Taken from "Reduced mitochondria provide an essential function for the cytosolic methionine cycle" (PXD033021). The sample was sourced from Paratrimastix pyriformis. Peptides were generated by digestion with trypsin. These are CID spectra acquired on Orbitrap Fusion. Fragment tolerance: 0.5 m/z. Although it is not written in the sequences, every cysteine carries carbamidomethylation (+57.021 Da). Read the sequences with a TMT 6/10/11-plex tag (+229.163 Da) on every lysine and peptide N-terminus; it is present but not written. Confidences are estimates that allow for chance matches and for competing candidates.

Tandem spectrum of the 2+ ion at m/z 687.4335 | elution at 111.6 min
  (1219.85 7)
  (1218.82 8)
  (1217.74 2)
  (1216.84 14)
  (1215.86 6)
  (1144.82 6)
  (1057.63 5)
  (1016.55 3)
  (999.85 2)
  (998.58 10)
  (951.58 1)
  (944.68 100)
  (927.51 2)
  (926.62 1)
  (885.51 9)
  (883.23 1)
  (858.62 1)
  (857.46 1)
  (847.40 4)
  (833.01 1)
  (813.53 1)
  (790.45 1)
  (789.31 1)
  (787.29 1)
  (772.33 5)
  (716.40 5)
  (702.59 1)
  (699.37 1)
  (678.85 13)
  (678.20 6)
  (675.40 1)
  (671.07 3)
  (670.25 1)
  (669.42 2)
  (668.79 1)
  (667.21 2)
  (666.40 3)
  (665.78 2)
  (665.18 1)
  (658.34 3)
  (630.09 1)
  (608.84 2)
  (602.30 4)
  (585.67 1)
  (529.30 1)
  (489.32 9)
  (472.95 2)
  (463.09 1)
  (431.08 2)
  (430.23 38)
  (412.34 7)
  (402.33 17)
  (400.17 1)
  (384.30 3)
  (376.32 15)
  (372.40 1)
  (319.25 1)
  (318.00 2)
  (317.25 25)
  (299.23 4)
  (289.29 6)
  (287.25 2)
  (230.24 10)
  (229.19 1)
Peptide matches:
1) SIPMNLLK | firm, 99%
Mods: only the fixed ones; Molecular formula: C57[13C]8H114N12[15N]2O15S; Calculated mass: 1372.8518 Da; Error: +0.5 ppm; Share of listed intensity explained: 67%; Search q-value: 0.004; Protein match: Phosphoserine aminotransferase (PAPYR_1542, A0ABQ8URU9); Measured neutral mass: 1372.852 Da; Specificity: one end was not made by the enzyme; Residues the ladder does not order: none
Ion assignments:
944.68 → y6
430.23 → b2
317.25 → b1
402.33 → a2
376.32 → y1
998.58 → b7
885.51 → b6
489.32 → y2
412.34 → b2-H2O
289.29 → a1
1057.63 → y7
716.40 → y4
772.33 → b5
602.30 → y3
847.40 → y5
658.34 → b4
431.08 → b2+i